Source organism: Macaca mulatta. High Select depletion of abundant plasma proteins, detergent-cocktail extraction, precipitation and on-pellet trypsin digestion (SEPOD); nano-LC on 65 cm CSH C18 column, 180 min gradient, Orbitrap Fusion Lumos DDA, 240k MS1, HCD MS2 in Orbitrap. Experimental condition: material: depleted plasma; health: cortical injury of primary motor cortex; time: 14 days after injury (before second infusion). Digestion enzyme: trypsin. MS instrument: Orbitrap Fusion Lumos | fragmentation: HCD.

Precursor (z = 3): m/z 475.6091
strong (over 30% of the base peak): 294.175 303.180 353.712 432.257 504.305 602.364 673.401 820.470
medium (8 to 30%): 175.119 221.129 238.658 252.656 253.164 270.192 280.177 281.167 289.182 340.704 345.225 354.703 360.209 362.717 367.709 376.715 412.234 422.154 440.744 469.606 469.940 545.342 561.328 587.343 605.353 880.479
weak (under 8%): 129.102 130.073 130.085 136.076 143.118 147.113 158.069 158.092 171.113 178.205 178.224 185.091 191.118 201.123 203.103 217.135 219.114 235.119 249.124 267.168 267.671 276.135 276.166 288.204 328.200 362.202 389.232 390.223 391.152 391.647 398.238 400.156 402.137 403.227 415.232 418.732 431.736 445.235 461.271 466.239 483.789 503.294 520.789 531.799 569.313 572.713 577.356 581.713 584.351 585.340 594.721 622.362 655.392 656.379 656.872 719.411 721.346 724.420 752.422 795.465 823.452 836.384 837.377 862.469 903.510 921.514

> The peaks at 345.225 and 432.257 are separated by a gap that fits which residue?
The two peaks differ by 87.032; this matches serine (S), residue mass 87.032.

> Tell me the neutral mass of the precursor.
First m/z − 1.00728, then × 3: 1423.805 Da.

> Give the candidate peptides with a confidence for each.
IRPHTFAGLSGLR - near certain, 99%

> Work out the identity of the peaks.
y7 = 673.401; y6 = 602.364; y4 = 432.257; b4 = 504.305; b5²⁺ = 303.180; y8 = 820.470; b5-H2O²⁺ = 294.175; parent-H2O³⁺ iso1 = 469.940; parent-H2O³⁺ = 469.606; b4²⁺ = 252.656; b6-H2O²⁺ = 367.709; b2-NH3 = 253.164; b6²⁺ = 376.715; b8²⁺ = 440.744; y1 = 175.119; TF-CO internal = 221.129; b5 = 605.353; y5 = 545.342; b8 = 880.479; b5-H2O = 587.343; b7²⁺ = 412.234; y3 = 345.225; b2 = 270.192; y9 = 921.514; b8-H2O²⁺ = 431.736; b7-H2O²⁺ = 403.227; PH internal = 235.119; y4-NH3 = 415.232; TF internal = 249.124; b6 = 752.422; GL-CO internal = 143.118; b11²⁺ = 569.313; FA-CO internal = 191.118; b8-H2O = 862.469; y9-H2O = 903.510; y1-NH3 = 158.092; y3-NH3 = 328.200; LS internal = 201.123; y7-H2O = 655.392; b7 = 823.452; FA internal = 219.114; b10-H2O²⁺ = 531.799; a5 = 577.356; y6-NH3 = 585.340; y6-H2O = 584.351; FAG internal = 276.135; y10-H2O²⁺ = 520.789; a7 = 795.465; y2 = 288.204; GL internal = 171.113

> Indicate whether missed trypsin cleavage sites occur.
None present.

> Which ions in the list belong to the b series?
b2, b4, b5, b6, b7, b8 and b11.